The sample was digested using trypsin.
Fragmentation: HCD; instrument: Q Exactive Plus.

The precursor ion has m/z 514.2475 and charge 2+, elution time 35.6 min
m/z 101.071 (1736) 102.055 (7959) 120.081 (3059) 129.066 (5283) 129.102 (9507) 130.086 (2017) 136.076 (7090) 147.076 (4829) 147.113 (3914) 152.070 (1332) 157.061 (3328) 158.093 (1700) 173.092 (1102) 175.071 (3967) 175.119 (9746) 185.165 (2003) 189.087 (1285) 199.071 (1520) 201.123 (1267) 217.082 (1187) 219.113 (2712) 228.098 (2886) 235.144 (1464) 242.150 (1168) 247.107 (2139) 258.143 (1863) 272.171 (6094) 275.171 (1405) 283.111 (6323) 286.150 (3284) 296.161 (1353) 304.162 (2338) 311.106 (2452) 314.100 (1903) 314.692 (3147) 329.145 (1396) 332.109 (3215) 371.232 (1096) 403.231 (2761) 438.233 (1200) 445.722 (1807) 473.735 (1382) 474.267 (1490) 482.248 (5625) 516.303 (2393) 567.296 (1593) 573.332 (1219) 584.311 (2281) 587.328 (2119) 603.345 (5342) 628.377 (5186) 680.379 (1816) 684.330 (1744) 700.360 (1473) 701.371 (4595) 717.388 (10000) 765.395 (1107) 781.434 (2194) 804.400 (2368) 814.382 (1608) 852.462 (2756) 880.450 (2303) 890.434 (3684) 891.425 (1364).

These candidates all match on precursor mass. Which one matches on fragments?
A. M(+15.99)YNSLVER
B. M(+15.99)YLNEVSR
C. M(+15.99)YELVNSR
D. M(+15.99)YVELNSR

M(+15.99)YNSLVER, labeled A. Matched b and y ions: 7 for A, 4 for B, 4 for C and 4 for D.

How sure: almost certain
Peak identities: 717.388 is y6 | 175.119 is y1 | 102.055 is E immonium | 136.076 is Y immonium | 283.111 is a2 | 482.248 is prec-CH4SO^2+ | 603.345 is y5 | 286.150 is y2-H2O | 403.231 is y3 | 311.106 is b2 | 304.162 is y2 | 880.450 is y7 | 247.107 is b2-CH4SO | 158.093 is y1-NH3 | 700.360 is y6-NH3